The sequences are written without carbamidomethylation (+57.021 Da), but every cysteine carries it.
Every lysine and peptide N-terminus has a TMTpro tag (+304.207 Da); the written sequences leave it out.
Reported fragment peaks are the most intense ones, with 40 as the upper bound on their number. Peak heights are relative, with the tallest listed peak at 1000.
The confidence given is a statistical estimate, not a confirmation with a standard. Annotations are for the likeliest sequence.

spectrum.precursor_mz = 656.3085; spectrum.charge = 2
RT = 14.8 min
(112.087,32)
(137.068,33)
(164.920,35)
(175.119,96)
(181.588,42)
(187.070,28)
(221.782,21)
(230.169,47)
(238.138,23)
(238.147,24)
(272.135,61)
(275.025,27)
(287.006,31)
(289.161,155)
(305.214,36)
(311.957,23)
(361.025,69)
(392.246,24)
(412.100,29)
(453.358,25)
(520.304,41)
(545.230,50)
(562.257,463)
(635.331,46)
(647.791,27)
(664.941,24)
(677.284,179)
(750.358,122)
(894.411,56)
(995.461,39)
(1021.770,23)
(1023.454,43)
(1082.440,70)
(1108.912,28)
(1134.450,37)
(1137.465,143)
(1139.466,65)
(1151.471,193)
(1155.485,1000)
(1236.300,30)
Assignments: 175.119 y1; 289.161 y2; 562.257 y5; 677.284 y6; 392.246 b1; 520.304 b2; 635.331 b3; 750.358 b4; 894.411 b6; 1023.454 b7; 272.135 y2-NH3; 545.230 y5-NH3; 995.461 a7; 647.791 precursor-NH3++; 112.087 imm. R-NH3; 305.214 whole tag
Top candidate: SQDDSGENR
Posterior probability: 99%
Elemental formula: C44[13C]7H83N15[15N]2O23
Theoretical neutral mass: 1310.6023 Da
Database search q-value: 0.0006
From protein: RNA-binding protein 10 (Rbm10, Q99KG3)
Protein positions: 22-30
Species: Mus musculus
Residues whose order the peaks leave open: S5-G6

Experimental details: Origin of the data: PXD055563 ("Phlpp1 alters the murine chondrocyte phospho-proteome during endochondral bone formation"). Species sampled: Mus musculus. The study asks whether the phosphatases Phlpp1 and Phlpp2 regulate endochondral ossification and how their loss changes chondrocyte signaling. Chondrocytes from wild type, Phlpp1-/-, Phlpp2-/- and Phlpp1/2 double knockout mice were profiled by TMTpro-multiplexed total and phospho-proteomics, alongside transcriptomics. Recorded for this sample: material: chondrocytes; extract: total protein (unenriched); fraction: 03. Digestion enzyme: trypsin. Spectrometer: Orbitrap Fusion Lumos.